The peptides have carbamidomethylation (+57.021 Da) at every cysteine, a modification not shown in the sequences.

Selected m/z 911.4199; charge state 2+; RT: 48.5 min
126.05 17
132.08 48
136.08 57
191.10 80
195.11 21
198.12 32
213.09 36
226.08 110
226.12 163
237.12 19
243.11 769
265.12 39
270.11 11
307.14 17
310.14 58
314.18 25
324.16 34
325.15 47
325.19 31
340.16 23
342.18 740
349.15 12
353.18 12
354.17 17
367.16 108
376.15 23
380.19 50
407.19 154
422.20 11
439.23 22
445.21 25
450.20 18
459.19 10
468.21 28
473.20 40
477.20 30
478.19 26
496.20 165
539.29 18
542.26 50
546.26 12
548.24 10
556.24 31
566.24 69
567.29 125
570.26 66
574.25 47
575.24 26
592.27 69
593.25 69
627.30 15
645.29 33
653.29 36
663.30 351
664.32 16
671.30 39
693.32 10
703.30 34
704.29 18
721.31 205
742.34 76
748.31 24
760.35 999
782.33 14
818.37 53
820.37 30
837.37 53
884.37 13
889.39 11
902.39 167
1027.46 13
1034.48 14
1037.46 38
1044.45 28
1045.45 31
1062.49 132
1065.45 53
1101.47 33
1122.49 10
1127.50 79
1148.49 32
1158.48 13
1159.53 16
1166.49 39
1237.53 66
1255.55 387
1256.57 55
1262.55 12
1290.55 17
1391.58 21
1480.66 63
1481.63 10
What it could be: {"NQVPQPGPDEPPPDYTA": "confident"}
Modified residues: none
Chemical formula: C80H116N20O29
Theoretical neutral mass: 1820.8217 Da
Precursor mass error: +1.9 ppm
Protein: Uncharacterized protein (SMACR_07916, A0A8S8ZU38)
Residues: 209-225
Stretches of unproven order: N1-Q2, P6-G7, P8-D9, P13-D14, T16-A17
Ion assignments:
- 760.35: y7
- 243.11: b2
- 342.18: b3
- 1255.55: y12
- 663.30: y6
- 496.20: int. PGPDE
- 226.12: int. PQ
- 407.19: int. PPPD
- 1062.49: b10
- 567.29: b5
- 226.08: b2-NH3
- 367.16: int. PGPD
- 191.10: y2
- 742.34: y7-H2O
- 593.25: int. PGPDEP
- 566.24: y5
- 592.27: int. PQPGPD
- 570.26: int. PPPDY
- 1237.53: y12-H2O
- 1480.66: y14
- 310.14: int. PPD
- 136.08: immonium Y
- 380.19: int. PQPG
- 574.25: int. PPDYT
- 325.15: b3-NH3
- 473.20: int. PPDY
- 265.12: int. YT
- 671.30: int. PPPDYT
- 213.09: int. PD
- 324.16: b3-H2O
- 1101.47: y10
- 645.29: y6-H2O
- 198.12: int. PQ-CO
- 325.19: int. QVP
- 1045.45: b10-NH3
- 314.18: a3
- 376.15: int. PDY
- 439.23: b4
- 195.11: int. PP
- 237.12: int. YT-CO
- 539.29: a5
- 354.17: y3
- 1159.53: b11
- 889.39: y8
- 270.11: int. GPD
- 422.20: b4-NH3
- 548.24: y5-H2O

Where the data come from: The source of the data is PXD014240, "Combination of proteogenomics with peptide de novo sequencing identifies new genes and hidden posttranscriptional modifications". Sample species: Sordaria macrospora. Experimental condition: strain: R19027 (wild type); genotype: wild type; genome: PRJNA391581; material: mycelium; time: 7 days; medium: BMM liquid medium; method: trypsin digestion, pH 8. Digestion was done with trypsin.